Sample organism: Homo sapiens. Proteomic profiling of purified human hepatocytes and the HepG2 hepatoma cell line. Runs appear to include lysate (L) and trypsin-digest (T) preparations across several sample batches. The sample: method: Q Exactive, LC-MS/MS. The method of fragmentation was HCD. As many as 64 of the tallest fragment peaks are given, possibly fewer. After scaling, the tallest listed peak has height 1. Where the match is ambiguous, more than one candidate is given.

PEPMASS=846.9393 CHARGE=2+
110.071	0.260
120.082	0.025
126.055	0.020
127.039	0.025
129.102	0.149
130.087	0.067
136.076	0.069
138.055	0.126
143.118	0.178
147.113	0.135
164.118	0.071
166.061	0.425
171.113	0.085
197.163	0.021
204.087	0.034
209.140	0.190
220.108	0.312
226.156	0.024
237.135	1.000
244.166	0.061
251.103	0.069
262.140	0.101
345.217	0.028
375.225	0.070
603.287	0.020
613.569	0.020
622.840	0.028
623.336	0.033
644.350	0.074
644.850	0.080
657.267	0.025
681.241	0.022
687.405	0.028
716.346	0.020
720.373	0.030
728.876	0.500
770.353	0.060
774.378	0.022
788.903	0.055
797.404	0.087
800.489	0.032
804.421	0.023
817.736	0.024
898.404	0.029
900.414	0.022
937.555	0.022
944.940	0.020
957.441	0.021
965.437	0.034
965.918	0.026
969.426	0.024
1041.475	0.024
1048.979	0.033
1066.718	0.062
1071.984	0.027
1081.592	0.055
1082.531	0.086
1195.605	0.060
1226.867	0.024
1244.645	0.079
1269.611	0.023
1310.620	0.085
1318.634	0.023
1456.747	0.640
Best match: VHPDYGSHIQALLDK (99%)
Modifications: none; Elemental formula: C76H117N21O23; Monoisotopic mass: 1691.8631 Da; Bond coverage: 11 of 14; Protein: Catalase (CAT, P04040); Protein positions: 485-499; Species: Homo sapiens; Neutral mass: 1691.864 Da; Order not shown by the fragments: P3-D4, G6-S7, Q10-A11
Annotated peaks: 147.113 y1, 262.140 y2, 375.225 y3, 687.405 y6, 800.489 y7, 937.555 y8, 1081.592 y10, 622.840 y11²⁺, 1456.747 y13, 728.876 y13²⁺, 797.404 y14²⁺, 237.135 b2, 603.287 b11²⁺, 129.102 y1-H2O, 130.087 y1-NH3, 720.373 y13-NH3²⁺, 788.903 y14-NH3²⁺, 209.140 a2, 657.267 internal PDYGSH, 110.071 imm(H), 136.076 imm(Y), 623.336 y11²⁺ 13C